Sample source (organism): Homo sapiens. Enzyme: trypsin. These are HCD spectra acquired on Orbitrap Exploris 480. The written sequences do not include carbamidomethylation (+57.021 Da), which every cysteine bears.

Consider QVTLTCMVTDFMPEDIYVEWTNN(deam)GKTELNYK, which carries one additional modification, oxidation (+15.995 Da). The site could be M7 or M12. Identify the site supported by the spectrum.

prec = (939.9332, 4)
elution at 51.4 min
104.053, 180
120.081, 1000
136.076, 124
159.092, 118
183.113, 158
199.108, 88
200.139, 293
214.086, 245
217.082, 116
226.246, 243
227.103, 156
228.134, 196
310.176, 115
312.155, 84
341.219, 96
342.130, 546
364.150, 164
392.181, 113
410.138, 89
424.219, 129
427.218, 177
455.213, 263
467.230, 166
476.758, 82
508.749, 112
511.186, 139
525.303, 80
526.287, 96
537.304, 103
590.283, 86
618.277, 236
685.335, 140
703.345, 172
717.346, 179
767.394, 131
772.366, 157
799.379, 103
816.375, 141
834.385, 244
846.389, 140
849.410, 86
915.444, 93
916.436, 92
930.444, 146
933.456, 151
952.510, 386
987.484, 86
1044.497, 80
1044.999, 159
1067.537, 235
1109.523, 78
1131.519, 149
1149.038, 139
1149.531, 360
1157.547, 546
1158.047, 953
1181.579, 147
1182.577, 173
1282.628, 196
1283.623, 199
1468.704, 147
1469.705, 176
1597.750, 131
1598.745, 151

M12 accounts for b7 at 834.385, b8 at 933.456 and b10 at 1149.531, which M7 cannot do. M12 is the site: QVTLTCMVTDFM(ox)PEDIYVEWTNN(deam)GKTELNYK.

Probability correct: 98%
What each peak is: 310.176: y2; 424.219: y3; 537.304: y4; 767.394: y6; 952.510: y8; 476.758: y8²⁺; 1067.537: y9; 1181.579: y10; 1282.628: y11; 1468.704: y12; 1597.750: y13; 799.379: y13²⁺; 930.444: y15²⁺; 1044.497: y17²⁺; 1157.547: y19²⁺; 228.134: b2; 703.345: b6; 834.385: b7; 933.456: b8; 1149.531: b10; 1149.038: y19-NH3²⁺; 312.155: b3-NH3; 525.303: b5-H2O; 526.287: b5-NH3; 685.335: b6-H2O; 816.375: b7-H2O; 915.444: b8-H2O; 1131.519: b10-H2O; 200.139: a2; 199.108: PE-CO internal; 217.082: TD internal; 227.103: PE internal; 342.130: PED internal; 364.150: TDF internal; 392.181: DIY internal; 410.138: DFM(ox) internal; 455.213: PEDI internal; 511.186: TDFM(ox) internal; 618.277: PEDIY internal; 717.346: PEDIYV internal; 104.053: Imm-M; 120.081: Imm-F; 136.076: Imm-Y; 159.092: Imm-W; 1044.999: y17²⁺ isotope; 1158.047: y19²⁺ isotope; 1182.577: y10 isotope; 1283.623: y11 isotope; 1469.705: y12 isotope; 1598.745: y13 isotope